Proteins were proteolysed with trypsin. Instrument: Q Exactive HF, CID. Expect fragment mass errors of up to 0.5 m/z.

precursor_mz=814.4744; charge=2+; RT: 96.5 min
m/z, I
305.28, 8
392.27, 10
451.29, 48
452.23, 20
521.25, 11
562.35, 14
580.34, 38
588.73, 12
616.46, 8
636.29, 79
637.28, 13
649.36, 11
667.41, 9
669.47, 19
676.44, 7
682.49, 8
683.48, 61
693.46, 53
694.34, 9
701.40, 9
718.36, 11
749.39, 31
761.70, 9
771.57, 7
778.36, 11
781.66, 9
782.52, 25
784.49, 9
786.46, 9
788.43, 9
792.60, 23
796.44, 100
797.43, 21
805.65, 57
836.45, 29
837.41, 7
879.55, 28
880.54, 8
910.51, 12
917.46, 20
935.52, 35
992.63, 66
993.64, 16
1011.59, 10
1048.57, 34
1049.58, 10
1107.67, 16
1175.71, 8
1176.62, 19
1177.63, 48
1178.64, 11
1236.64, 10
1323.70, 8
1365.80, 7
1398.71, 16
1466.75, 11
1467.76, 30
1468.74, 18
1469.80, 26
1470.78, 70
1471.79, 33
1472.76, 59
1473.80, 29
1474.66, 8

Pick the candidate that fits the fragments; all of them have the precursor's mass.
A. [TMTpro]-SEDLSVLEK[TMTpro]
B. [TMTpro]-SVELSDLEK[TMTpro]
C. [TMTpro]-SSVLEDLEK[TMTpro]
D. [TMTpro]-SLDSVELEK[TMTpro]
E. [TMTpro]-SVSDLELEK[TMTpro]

Option A: [TMTpro]-SEDLSVLEK[TMTpro].

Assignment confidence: firm, 99%
Peak identities: 451.29 (y1); 580.34 (y2); 693.46 (y3); 792.60 (y4); 879.55 (y5); 992.63 (y6); 1107.67 (y7); 1236.64 (y8); 392.27 (b1); 521.25 (b2); 636.29 (b3); 749.39 (b4); 836.45 (b5); 935.52 (b6); 1048.57 (b7); 1177.63 (b8); 562.35 (y2-H2O); 676.44 (y3-NH3); 917.46 (b6-H2O); 805.65 (prec-H2O 2+); 452.23 (y1 M+1); 637.28 (b3 M+1); 694.34 (y3 M+1); 837.41 (b5 M+1); 880.54 (y5 M+1); 993.64 (y6 M+1); 1049.58 (b7 M+1); 1178.64 (b8 M+1)